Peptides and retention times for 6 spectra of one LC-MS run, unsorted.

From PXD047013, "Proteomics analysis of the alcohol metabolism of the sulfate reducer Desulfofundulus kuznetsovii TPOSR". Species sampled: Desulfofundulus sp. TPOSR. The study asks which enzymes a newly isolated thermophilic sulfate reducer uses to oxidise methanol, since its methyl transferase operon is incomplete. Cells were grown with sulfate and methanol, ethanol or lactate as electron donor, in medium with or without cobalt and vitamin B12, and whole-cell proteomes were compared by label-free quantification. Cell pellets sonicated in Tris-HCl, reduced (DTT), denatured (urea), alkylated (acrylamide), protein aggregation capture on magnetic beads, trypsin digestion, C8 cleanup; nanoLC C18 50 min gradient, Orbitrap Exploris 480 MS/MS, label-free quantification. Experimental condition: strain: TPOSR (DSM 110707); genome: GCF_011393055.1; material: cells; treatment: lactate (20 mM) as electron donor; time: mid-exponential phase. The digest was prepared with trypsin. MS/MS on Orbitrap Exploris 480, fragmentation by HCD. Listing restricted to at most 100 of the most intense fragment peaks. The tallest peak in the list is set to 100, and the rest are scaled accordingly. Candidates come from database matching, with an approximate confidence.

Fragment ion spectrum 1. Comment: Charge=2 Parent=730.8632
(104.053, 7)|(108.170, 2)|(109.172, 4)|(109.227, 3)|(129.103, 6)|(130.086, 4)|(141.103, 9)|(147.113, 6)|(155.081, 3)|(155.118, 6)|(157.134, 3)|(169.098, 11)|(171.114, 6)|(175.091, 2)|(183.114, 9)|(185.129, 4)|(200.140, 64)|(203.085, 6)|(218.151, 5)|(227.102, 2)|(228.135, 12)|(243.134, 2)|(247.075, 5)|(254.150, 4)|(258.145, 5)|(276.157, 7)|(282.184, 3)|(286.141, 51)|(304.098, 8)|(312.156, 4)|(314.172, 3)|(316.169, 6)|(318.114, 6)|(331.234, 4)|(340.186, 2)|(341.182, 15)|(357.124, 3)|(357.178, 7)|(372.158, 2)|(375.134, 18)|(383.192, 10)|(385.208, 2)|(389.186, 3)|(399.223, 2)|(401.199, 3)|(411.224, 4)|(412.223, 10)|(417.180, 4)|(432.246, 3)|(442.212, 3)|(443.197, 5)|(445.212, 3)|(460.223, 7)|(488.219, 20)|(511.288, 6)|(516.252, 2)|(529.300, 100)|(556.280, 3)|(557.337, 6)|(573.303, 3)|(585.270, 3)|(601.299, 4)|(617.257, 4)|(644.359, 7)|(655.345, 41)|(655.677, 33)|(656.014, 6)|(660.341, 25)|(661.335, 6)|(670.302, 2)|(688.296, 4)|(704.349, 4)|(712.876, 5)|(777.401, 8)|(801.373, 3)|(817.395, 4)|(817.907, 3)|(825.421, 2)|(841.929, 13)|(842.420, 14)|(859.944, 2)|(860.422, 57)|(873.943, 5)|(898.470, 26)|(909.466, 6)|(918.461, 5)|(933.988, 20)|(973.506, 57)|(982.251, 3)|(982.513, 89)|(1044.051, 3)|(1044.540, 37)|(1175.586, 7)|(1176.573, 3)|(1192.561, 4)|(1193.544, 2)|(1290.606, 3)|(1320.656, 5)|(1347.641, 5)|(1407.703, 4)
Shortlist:
* LGDMALEAMPGVEK (prob. 99%)
Labelled peaks:
| m/z | ion |
|---|---|
| 104.053 | Imm-M |
| 129.103 | y1-H2O |
| 130.086 | y1-NH3 |
| 147.113 | y1 |
| 155.081 | int. PG |
| 157.134 | int. AL-CO |
| 171.114 | b2 |
| 175.091 | int. MA-CO |
| 185.129 | int. AL |
| 203.085 | int. MA |
| 243.134 | int. LE |
| 247.075 | int. DM |
| 254.150 | int. PGV |
| 258.145 | a3 |
| 276.157 | y2 |
| 286.141 | b3 |
| 304.098 | int. GDM |
| 314.172 | int. ALE |
| 316.169 | int. MAL |
| 318.114 | int. DMA |
| 375.134 | int. GDMA |
| 383.192 | int. PGVE |
| 385.208 | int. ALEA |
| 389.186 | a4 |
| 417.180 | b4 |
| 432.246 | y4 |
| 445.212 | int. MALE |
| 460.223 | a5 |
| 488.219 | b5 |
| 511.288 | y5-H2O |
| 529.300 | y5 |
| 601.299 | b6 |
| 660.341 | y6 |
| 860.422 | y8 |
| 973.506 | y9 |
| 1044.540 | y10 |
| 1175.586 | y11 |
| 1290.606 | y12 |
| 1347.641 | y13 |
Recorded at 30.1 min

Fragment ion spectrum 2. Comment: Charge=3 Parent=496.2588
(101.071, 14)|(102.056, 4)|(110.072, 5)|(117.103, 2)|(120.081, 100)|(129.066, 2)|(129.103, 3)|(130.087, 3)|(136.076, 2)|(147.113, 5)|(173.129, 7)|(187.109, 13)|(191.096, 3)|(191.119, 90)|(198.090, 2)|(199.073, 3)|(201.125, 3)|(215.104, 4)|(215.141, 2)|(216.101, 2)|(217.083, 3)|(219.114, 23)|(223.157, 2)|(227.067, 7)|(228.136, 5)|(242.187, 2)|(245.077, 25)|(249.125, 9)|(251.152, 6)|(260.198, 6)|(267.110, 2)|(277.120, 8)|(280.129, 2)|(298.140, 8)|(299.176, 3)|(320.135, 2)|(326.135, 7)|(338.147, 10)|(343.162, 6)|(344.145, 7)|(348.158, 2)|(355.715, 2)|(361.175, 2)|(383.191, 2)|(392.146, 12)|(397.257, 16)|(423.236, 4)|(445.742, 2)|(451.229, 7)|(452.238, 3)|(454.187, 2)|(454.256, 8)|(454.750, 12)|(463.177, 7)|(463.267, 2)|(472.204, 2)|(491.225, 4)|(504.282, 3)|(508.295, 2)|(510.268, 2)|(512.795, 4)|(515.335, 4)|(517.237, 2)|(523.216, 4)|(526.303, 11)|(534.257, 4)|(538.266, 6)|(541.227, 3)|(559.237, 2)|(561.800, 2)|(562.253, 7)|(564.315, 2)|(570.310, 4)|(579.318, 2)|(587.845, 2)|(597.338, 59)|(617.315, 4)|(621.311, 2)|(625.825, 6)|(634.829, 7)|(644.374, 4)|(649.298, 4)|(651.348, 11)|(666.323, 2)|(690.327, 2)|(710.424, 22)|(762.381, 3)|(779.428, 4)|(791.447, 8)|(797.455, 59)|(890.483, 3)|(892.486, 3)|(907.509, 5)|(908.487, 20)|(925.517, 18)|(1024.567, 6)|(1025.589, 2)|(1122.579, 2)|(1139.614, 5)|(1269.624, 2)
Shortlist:
* AFEDVQSIAEHLK (prob. 99%)
Labelled peaks:
| m/z | ion |
|---|---|
| 101.071 | Imm-Q |
| 102.056 | Imm-E |
| 110.072 | Imm-H |
| 120.081 | Imm-F |
| 129.103 | y1-H2O |
| 130.087 | y1-NH3 |
| 147.113 | y1 |
| 173.129 | int. SI-CO |
| 187.109 | int. DV-CO |
| 191.119 | a2 |
| 198.090 | int. QS-H2O |
| 201.125 | int. SI |
| 215.104 | int. DV |
| 216.101 | int. QS |
| 217.083 | int. ED-CO |
| 219.114 | b2 |
| 223.157 | int. HL-CO |
| 227.067 | int. ED-H2O |
| 228.136 | int. VQ |
| 242.187 | y2-H2O |
| 245.077 | int. ED |
| 249.125 | int. FE-CO |
| 251.152 | int. HL |
| 260.198 | y2 |
| 267.110 | int. EH |
| 277.120 | int. FE |
| 299.176 | y5^2 |
| 320.135 | int. AEH-H2O |
| 326.135 | int. EDV-H2O |
| 338.147 | int. AEH |
| 343.162 | int. DVQ |
| 344.145 | int. EDV |
| 348.158 | b3 |
| 355.715 | y6^2 |
| 392.146 | int. FED |
| 397.257 | y3 |
| 451.229 | int. IAEH |
| 454.256 | y8-H2O^2 |
| 454.750 | y8-NH3^2 |
| 463.177 | b4 |
| 463.267 | y8^2 |
| 472.204 | int. EDVQ |
| 504.282 | y9-NH3^2 |
| 508.295 | y4-H2O |
| 512.795 | y9^2 |
| 526.303 | y4 |
| 534.257 | a5 |
| 561.800 | y10-NH3^2 |
| 562.253 | b5 |
| 570.310 | y10^2 |
| 597.338 | y5 |
| 625.825 | y11-H2O^2 |
| 634.829 | y11^2 |
| 710.424 | y6 |
| 797.455 | y7 |
| 907.509 | y8-H2O |
| 908.487 | y8-NH3 |
| 925.517 | y8 |
| 1122.579 | y10-NH3 |
| 1139.614 | y10 |
Recorded at 30.5 min

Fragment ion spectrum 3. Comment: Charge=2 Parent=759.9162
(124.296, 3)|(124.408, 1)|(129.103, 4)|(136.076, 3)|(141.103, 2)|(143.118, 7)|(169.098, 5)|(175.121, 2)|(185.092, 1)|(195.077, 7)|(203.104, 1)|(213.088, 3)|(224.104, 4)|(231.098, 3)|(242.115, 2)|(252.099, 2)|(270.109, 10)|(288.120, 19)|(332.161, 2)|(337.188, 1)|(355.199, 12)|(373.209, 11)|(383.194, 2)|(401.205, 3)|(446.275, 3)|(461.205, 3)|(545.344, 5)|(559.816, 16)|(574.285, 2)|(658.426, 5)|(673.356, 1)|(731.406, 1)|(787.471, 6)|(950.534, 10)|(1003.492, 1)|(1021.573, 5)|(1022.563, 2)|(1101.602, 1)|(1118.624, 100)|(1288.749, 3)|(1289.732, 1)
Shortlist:
* ETGIPAYEIVSLAR (prob. 99%)
Labelled peaks:
| m/z | ion |
|---|---|
| 136.076 | Imm-Y |
| 141.103 | int. PA-CO |
| 169.098 | int. PA |
| 175.121 | y1 |
| 203.104 | a2 |
| 213.088 | b2-H2O |
| 231.098 | b2 |
| 270.109 | b3-H2O |
| 288.120 | b3 |
| 332.161 | int. PAY |
| 373.209 | a4 |
| 383.194 | b4-H2O |
| 401.205 | b4 |
| 446.275 | y4 |
| 461.205 | int. PAYE |
| 545.344 | y5 |
| 559.816 | y10^2 |
| 658.426 | y6 |
| 673.356 | int. PAYEIV |
| 787.471 | y7 |
| 950.534 | y8 |
| 1021.573 | y9 |
| 1101.602 | y10-NH3 |
| 1118.624 | y10 |
Recorded at 36.5 min

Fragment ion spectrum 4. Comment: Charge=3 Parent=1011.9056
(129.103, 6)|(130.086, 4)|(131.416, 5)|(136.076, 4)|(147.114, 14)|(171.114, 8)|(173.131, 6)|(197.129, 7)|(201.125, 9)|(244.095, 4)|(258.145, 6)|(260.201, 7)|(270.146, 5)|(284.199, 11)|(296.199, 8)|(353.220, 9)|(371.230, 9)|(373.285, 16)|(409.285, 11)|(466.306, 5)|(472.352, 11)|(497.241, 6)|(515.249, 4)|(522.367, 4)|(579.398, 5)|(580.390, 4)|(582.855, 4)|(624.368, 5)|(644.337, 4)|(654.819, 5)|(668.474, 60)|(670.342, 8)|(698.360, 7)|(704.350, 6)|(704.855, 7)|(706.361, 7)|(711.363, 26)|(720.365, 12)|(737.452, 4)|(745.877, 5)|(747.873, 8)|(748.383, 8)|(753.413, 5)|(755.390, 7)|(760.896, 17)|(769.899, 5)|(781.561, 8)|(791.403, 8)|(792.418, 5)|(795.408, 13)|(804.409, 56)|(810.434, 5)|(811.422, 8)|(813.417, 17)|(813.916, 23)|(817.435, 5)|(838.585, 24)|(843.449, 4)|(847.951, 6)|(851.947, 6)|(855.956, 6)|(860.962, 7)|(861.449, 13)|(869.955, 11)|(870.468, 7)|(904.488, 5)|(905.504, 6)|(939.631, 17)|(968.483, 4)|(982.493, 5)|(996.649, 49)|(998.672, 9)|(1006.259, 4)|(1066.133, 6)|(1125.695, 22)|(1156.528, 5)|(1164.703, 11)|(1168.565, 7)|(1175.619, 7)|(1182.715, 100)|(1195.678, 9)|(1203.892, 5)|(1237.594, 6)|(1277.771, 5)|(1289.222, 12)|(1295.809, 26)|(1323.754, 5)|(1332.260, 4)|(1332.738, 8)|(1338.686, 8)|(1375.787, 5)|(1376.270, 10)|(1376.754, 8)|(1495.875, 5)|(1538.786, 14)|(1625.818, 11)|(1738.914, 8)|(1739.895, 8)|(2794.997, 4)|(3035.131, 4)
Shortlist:
* LGLSSGEFLDRYTVSLIGEGTGLPVVLLK (prob. 99%)
Labelled peaks:
| m/z | ion |
|---|---|
| 129.103 | y1-H2O |
| 130.086 | y1-NH3 |
| 136.076 | Imm-Y |
| 147.114 | y1 |
| 171.114 | b2 |
| 173.131 | int. LS-CO |
| 197.129 | int. PV |
| 201.125 | int. LS |
| 244.095 | int. GEG |
| 258.145 | int. GLS |
| 260.201 | y2 |
| 284.199 | b3 |
| 296.199 | int. PVV |
| 353.220 | b4-H2O |
| 371.230 | b4 |
| 373.285 | y3 |
| 409.285 | int. LPVV |
| 472.352 | y4 |
| 522.367 | int. PVVLL |
| 582.855 | y12-H2O^2 |
| 644.337 | b7 |
| 668.474 | y6 |
| 711.363 | b13-H2O^2 |
| 720.365 | b13^2 |
| 760.896 | b14-H2O^2 |
| 769.899 | b14^2 |
| 781.561 | y7 |
| 791.403 | b8 |
| 804.409 | b15-H2O^2 |
| 813.417 | b15^2 |
| 813.916 | b15^2 M+1 |
| 838.585 | y8 |
| 860.962 | b16-H2O^2 |
| 861.449 | b16-NH3^2 |
| 869.955 | b16^2 |
| 904.488 | b9 |
| 939.631 | y9 |
| 996.649 | y10 |
| 1125.695 | y11 |
| 1164.703 | y12-H2O |
| 1175.619 | b11 |
| 1182.715 | y12 |
| 1195.678 | y22^2 |
| 1277.771 | y13-H2O |
| 1295.809 | y13 |
| 1323.754 | y25-NH3^2 |
| 1332.260 | y25^2 |
| 1338.686 | b12 |
| 1538.786 | b14 |
| 1625.818 | b15 |
| 1738.914 | b16 |
Recorded at 52.6 min

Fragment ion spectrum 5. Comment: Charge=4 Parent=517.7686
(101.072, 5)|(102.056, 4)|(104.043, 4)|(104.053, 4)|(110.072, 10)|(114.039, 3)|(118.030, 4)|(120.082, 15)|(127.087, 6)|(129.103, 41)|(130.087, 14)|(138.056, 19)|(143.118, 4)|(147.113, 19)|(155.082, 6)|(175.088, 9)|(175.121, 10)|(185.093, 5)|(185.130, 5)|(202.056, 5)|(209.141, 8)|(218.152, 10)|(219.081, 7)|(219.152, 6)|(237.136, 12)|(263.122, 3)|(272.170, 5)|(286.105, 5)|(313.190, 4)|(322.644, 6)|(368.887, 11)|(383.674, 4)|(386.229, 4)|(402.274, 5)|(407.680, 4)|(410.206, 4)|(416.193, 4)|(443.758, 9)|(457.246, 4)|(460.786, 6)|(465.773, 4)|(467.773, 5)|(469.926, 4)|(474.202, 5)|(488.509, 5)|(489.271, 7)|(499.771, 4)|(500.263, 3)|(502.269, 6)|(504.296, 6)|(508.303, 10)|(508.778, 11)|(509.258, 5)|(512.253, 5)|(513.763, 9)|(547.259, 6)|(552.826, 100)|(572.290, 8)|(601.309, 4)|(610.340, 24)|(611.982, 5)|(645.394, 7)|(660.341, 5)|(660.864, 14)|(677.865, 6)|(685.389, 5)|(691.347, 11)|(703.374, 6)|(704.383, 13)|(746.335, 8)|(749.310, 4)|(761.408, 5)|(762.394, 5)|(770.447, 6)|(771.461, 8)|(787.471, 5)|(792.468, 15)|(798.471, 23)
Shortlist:
* AM[Oxidation]KEANSTDPSKFKDALAK (prob. 99%)
Labelled peaks:
| m/z | ion |
|---|---|
| 102.056 | Imm-E |
| 104.053 | Imm-M |
| 120.082 | Imm-F |
| 129.103 | y1-H2O |
| 130.087 | y1-NH3 |
| 147.113 | y1 |
| 155.082 | b2-CH4SO |
| 185.093 | int. PS |
| 185.130 | int. AL |
| 218.152 | y2 |
| 219.081 | b2 |
| 313.190 | int. PSK |
| 322.644 | b6-NH3^2 |
| 368.887 | y10^3 |
| 402.274 | y4 |
| 416.193 | b8-H2O^2 |
| 460.786 | y8^2 |
| 469.926 | y13^3 |
| 474.202 | b9-NH3^2 |
| 504.296 | y9^2 |
| 547.259 | b5 |
| 552.826 | y10^2 |
| 610.340 | y11^2 |
| 645.394 | y6 |
| 660.864 | y12^2 |
| 704.383 | y13^2 |
| 761.408 | y14^2 |
| 792.468 | y7 |
Recorded at 14.5 min

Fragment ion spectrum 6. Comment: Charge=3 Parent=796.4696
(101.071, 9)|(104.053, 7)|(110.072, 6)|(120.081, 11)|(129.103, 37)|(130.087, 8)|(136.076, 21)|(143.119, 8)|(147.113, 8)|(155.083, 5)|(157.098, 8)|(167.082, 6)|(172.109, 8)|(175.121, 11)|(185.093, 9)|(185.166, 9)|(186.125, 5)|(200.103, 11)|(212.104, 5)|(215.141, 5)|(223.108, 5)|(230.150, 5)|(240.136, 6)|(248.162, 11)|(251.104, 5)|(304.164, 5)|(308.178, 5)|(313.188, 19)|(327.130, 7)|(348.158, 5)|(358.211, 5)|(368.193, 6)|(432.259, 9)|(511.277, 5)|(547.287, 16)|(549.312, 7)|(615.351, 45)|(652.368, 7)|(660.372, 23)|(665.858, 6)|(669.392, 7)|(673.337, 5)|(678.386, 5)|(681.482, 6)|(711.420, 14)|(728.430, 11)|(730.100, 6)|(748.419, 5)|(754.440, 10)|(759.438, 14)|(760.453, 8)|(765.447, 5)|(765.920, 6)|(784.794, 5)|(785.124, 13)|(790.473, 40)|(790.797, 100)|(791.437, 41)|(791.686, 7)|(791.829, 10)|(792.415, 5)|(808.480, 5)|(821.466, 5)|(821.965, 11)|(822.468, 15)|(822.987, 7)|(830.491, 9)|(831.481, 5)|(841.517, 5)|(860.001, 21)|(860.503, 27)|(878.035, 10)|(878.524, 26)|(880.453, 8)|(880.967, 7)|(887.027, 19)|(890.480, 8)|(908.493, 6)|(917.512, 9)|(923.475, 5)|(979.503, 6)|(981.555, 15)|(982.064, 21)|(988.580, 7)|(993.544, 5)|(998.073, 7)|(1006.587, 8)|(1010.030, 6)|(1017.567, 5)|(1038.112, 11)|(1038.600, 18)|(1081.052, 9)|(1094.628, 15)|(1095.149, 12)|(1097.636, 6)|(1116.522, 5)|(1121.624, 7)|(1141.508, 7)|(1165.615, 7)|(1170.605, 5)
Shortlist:
* QALIKDKRFEGLFLLPAAQTK (prob. 99%)
Labelled peaks:
| m/z | ion |
|---|---|
| 101.071 | a1 |
| 120.081 | Imm-F |
| 129.103 | y1-H2O |
| 130.087 | y1-NH3 |
| 147.113 | y1 |
| 172.109 | a2 |
| 200.103 | b2 |
| 230.150 | y2-H2O |
| 240.136 | int. PAA |
| 248.162 | y2 |
| 308.178 | y6^2 |
| 313.188 | b3 |
| 358.211 | y3-H2O |
| 368.193 | int. PAAQ |
| 615.351 | y6 |
| 652.368 | b6-NH3 |
| 669.392 | b6 |
| 728.430 | y7 |
| 730.100 | y19^3 |
| 790.473 | parent-H2O^3 |
| 790.797 | parent-NH3^3 |
| 821.466 | b14-H2O^2 |
| 821.965 | b14-NH3^2 |
| 822.468 | b14-NH3^2 M+1 |
| 830.491 | b14^2 |
| 841.517 | y8 |
| 860.001 | y15^2 |
| 860.503 | y15^2 M+1 |
| 878.035 | b15-H2O^2 |
| 878.524 | b15-NH3^2 |
| 887.027 | b15^2 |
| 908.493 | y16-H2O^2 |
| 917.512 | y16^2 |
| 981.555 | y17^2 |
| 982.064 | y17^2 M+1 |
| 988.580 | y9 |
| 998.073 | b18-NH3^2 |
| 1006.587 | b18^2 |
| 1038.112 | y18^2 |
| 1094.628 | y19^2 |
Recorded at 31.5 min